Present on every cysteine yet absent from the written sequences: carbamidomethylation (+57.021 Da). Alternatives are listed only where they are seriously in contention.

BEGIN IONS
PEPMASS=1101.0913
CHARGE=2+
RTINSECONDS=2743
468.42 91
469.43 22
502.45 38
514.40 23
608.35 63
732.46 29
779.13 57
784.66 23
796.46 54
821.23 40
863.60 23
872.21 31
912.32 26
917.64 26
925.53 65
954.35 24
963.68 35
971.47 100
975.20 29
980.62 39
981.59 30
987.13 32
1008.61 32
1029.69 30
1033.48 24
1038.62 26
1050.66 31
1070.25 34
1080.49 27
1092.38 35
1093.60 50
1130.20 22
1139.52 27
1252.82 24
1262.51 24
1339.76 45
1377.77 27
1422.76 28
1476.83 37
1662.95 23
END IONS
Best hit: LQNLAGQHSDVLENLTPPVR
Estimated probability: 90%
Mods: none; Calculated mass: 2200.1600 Da; Precursor mass error: +3.6 ppm; Share of listed intensity explained: 31%; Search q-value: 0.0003; Order not fixed by the main ion series: L1-Q2, N3-Q7, D10-V11, N14-T16, P17-R20
Assigned peaks: 468.42 y4, 796.46 y7, 925.53 y8, 1038.62 y9, 1252.82 y11, 1339.76 y12, 1476.83 y13, 980.62 y18(2+), 1377.77 a13, 1092.38 precursor-H2O(2+)

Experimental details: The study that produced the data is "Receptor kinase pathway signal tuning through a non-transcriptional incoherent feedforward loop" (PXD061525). Organism: Arabidopsis thaliana. Sample conditions: treatment: CLE45 peptide; material: roots; dose: 20 nM; time: 3 h treatment; extract: anti-GFP immunoprecipitate, gel lane 15-250 kDa. Digestion of the proteins employed trypsin. The instrument in this experiment was Orbitrap Fusion. Fragment masses are of low resolution, good to about 0.5 m/z.